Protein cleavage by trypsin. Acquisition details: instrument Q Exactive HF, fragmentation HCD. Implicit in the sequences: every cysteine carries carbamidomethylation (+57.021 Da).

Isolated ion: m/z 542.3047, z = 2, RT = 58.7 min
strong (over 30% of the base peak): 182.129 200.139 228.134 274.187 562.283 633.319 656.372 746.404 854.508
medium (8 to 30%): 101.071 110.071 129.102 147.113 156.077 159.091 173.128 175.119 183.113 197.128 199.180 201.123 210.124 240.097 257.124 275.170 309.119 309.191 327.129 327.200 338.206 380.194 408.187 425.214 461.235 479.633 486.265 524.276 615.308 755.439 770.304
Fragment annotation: 101.071 immonium Q, 129.102 y1-18, 147.113 y1, 197.128 a2, 200.139 y2-18, 201.123 y2-17, 275.170 y3, 338.206 b3, 461.235 y5, 562.283 y6, 615.308 y7-18, 633.319 y7, 746.404 y8
Matches:
- [Gln->pyro-Glu]-QIIIATGEGAK [99%]
PTMs: cyclisation to pyroglutamate on the N-terminus
Molecular formula: C48H82N12O16
Theoretical neutral mass: 1082.5972 Da
Precursor mass error: -2.1 ppm
Matched intensity: 35%
Observed mass: 1082.595 Da
Order not shown by the fragments: Q1-I3, G7-E8, G9-A10